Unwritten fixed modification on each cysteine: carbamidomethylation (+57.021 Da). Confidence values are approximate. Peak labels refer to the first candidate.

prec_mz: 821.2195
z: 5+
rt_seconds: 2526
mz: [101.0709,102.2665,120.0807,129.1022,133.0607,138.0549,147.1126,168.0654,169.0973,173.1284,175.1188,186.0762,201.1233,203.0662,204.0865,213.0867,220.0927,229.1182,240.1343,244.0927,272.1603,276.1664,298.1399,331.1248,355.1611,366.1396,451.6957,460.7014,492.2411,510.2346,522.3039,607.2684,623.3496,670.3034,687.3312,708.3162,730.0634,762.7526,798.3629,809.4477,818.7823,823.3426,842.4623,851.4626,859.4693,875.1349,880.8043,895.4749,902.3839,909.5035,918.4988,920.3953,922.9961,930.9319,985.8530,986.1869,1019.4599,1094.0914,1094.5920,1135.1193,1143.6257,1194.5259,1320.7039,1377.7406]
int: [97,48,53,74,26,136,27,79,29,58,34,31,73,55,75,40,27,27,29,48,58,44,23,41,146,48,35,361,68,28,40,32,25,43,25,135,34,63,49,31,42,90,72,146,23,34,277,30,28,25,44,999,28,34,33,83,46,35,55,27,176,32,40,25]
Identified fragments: 920.3953: y8 | 460.7014: y8^2 | 880.8043: b26^3 | 1143.6257: b22^2 | 355.1611: internal PAAD | 851.4626: b8 | 708.3162: y6 | 101.0709: immonium Q | 823.3426: y7 | 986.1869: b29^3 iso1 | 201.1233: b2 | 842.4623: b25^3 | 492.2411: y4 | 762.7526: b22^3 | 173.1284: a2 | 272.1603: b3 | 1094.5920: b21^2 iso1 | 203.0662: internal SD | 244.0927: internal DQ | 1019.4599: y9 | 276.1664: y2 | 918.4988: b27^3 | 818.7823: b24^3 | 331.1248: internal SDQ | 213.0867: internal DP | 1320.7039: b26^2 | 522.3039: b5 | 1094.0914: b21^2 | 451.6957: y8-H2O^2 | 175.1188: y1 | 985.8530: b29^3 | 607.2684: y5 | 240.1343: internal PAA | 169.0973: internal PA | 922.9961: b18^2 | 510.2346: y9^2 | 902.3839: y8-H2O | 229.1182: internal LD | 1135.1193: b22-NH3^2 | 623.3496: b6
Suggested sequence: TVAIHTLDPEKLGQGGVQKVDVPAADLSDQVPDTDSETR
ID confidence: high, 99%
Modifications: none; Chemical formula: C174H285N49O65; Calculated monoisotopic mass: 4101.0502 Da; Precursor mass error: +2.7 ppm; Matched intensity: 79%; Backbone bonds with an ion: 21 of 38; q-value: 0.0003; Source protein: Complement C3 (C3, P01027); Position in protein: 941-979; Protein's organism: Mus musculus

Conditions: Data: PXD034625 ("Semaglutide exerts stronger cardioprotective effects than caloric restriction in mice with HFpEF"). organism=Mus musculus. Protease used: trypsin. Fragmentation type: HCD.